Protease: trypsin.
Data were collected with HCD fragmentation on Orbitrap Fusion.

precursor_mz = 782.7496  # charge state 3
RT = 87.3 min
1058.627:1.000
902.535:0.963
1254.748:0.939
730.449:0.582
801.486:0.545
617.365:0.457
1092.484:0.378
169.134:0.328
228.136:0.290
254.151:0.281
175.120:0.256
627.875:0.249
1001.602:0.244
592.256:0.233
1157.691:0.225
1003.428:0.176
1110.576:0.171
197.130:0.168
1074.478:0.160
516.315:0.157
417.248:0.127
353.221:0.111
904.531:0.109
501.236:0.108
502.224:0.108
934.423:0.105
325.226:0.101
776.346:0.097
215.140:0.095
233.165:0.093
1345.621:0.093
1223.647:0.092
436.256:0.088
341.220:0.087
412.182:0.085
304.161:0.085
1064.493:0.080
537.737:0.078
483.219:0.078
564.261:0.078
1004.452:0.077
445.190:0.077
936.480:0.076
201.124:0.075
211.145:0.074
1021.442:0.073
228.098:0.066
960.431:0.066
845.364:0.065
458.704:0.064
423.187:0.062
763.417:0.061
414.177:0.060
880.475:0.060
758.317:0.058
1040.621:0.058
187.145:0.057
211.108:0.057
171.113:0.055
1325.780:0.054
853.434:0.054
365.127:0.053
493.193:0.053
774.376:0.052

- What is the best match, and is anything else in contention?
  VQGC[+57.0215]FPSSASAPVGVTALTVLER
ID confidence: 99%
Lower-ranked matches: none close

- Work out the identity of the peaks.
  169.134 is internal PV-CO, 175.120 is y1, 187.145 is internal LT-CO, 197.130 is internal PV, 201.124 is internal VT, 211.108 is b2-NH3, 215.140 is internal LT, 228.136 is b2, 254.151 is internal PVG, 304.161 is y2, 353.221 is internal PVGV, 365.127 is internal GC[+57.0215]F, 417.248 is y3, 445.190 is b4, 501.236 is internal PSSASA, 516.315 is y4, 564.261 is a5, 592.256 is b5, 617.365 is y5, 627.875 is y12++, 730.449 is y6, 776.346 is b7, 801.486 is y7, 845.364 is b8-H2O, 902.535 is y8, 934.423 is b9, 1001.602 is y9, 1003.428 is b10-H2O, 1021.442 is b10, 1040.621 is y10-H2O, 1058.627 is y10, 1064.493 is a11, 1074.478 is b11-H2O, 1092.484 is b11, 1157.691 is y11, 1254.748 is y12, 1325.780 is y13, 1345.621 is b14

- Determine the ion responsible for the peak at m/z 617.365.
  At m/z 617.365 the ion is y5, which denotes the last 5 residues (TVLER), charge 1+.